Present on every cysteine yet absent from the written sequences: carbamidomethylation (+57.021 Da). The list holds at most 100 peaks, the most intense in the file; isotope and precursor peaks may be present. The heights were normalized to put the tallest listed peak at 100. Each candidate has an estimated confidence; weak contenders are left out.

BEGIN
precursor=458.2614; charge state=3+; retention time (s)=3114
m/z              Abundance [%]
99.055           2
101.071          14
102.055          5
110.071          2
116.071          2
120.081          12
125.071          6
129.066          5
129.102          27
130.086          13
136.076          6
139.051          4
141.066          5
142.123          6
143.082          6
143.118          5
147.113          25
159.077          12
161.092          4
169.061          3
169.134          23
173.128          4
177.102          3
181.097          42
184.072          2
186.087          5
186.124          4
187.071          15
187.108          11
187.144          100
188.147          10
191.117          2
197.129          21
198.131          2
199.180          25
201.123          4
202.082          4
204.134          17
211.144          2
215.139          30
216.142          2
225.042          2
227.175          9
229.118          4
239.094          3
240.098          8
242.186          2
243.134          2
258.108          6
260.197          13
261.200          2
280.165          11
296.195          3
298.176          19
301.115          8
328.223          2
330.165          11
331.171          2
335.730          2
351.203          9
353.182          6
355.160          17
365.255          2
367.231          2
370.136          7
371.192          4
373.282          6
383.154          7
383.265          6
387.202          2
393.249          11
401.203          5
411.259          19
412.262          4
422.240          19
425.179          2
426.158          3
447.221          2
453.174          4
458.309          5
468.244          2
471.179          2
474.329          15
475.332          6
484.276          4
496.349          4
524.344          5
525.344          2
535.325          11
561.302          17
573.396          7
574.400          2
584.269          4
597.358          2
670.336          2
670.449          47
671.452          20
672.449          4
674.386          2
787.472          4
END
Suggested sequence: TIDANSTPVTLLK - 0.99
Mods: none
Calculated monoisotopic mass: 1371.7609 Da
Intensity explained: 49%
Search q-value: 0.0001
Source protein: Large ribosomal subunit protein uL3 (rplC, P56031)
Protein positions: 13-25
Measured neutral mass: 1371.762 Da
Annotation: y3^2+ at 187.144, y6 at 670.449, b2 at 215.139, y1-18 at 129.102, y1 at 147.113, b2-18 at 197.129, y6 13C at 671.452, int TPV at 298.176, int PVTL at 411.259, y4 at 474.329, y2 at 260.197, y1-17 at 130.086, int TPV-18 at 280.165, b3 at 330.165, int DAN at 301.115, y5 at 573.396, y3 at 373.282, y4 13C at 475.332, b4 at 401.203, int PVTLL at 524.344, b6-18 at 584.269, int PVTL 13C at 412.262, y6 13C2 at 672.449, int PVTLL 13C at 525.344, y2-18 at 242.186, b2-18 13C at 198.131, y6^2+ at 335.730, int TLL at 328.223, b2 13C at 216.142, y2 13C at 261.200, b3 13C at 331.171, y5 13C at 574.400

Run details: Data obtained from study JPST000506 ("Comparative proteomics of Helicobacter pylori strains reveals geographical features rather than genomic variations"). Sample conditions: organism: Helicobacter pylori. Protein cleavage by trypsin.